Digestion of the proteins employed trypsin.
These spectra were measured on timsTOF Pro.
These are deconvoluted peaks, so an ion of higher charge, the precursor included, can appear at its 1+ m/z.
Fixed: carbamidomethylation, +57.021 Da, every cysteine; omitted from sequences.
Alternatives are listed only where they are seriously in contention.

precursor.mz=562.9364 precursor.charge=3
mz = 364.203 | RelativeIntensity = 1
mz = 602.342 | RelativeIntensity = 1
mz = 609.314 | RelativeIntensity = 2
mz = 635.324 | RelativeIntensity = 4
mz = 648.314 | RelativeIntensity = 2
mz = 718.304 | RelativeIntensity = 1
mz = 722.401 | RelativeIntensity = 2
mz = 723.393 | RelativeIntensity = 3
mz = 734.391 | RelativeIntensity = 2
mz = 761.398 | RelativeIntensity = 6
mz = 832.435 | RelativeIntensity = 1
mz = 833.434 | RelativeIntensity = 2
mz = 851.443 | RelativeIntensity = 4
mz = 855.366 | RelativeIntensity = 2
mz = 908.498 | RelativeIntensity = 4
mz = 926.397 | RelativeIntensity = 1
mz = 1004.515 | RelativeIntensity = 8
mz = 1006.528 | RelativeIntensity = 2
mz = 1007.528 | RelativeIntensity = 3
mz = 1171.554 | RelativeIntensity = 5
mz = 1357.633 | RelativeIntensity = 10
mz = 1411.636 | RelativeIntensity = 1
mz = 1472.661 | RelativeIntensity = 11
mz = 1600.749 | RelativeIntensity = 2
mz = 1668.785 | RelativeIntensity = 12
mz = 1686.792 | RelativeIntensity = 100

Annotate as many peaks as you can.
y4 at 648.314, y5 +L at 761.398, y6 +A at 832.435, y9 +SDH at 1171.554, y10 +W at 1357.633, y11 +D at 1472.661, b5 at 718.304, b6 +H at 855.366, b7 +A at 926.397, b10 +LWW at 1411.636, precursor at 1686.792

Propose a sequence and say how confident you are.
1) K[hydroxyisobutyryl]DWSDHALWWEK: 0.90

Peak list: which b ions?
b5, b6, b7 and b10.

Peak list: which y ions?
y4, y5, y6, y9, y10 and y11.